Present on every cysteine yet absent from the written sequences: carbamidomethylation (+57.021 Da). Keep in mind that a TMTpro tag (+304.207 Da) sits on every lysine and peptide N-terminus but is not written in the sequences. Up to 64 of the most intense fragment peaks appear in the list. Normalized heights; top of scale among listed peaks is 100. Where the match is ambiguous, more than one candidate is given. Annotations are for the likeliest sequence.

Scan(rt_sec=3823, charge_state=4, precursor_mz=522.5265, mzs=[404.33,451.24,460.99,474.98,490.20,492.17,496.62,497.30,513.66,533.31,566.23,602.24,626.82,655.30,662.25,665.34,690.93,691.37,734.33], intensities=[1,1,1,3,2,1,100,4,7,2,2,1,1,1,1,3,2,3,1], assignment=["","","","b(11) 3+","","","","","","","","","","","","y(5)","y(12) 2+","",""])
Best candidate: VESSGASHHLLVDFER
Estimated confidence: 0.90
Elemental formula: C85[13C]7H144N24[15N]2O29
Error: +0.0 ppm
Backbone bonds with an ion: 2 of 15
Observed mass: 2086.077 Da
Stretches of unproven order: V1-S4, G5-L11, V12-R16

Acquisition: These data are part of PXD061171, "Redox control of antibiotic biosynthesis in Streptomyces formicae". Sample source (organism): Streptomyces formicae. The digesting enzyme was trypsin. Measured on Orbitrap Eclipse (CID). Fragment m/z values are accurate only to about 0.5.